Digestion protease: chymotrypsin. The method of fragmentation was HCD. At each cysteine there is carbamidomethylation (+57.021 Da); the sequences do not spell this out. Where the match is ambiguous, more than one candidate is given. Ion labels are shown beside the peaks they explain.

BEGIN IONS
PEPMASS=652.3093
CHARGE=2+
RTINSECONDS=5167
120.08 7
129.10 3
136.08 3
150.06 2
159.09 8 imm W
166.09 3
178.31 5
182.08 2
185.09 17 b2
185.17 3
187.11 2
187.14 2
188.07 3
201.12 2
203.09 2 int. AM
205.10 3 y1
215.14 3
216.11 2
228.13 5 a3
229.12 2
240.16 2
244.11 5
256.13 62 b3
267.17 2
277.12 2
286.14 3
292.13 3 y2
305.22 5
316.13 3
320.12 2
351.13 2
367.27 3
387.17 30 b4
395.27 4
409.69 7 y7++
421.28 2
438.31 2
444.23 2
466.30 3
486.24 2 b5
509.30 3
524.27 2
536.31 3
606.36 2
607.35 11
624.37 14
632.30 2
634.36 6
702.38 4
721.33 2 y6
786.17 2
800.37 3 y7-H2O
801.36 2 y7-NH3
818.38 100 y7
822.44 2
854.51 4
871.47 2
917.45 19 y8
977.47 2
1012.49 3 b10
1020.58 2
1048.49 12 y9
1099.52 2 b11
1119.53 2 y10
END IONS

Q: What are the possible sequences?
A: (ac)-AAAMVPGRSESW, 0.99

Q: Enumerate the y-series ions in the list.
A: y1, y2, y6, y7, y8, y9 and y10.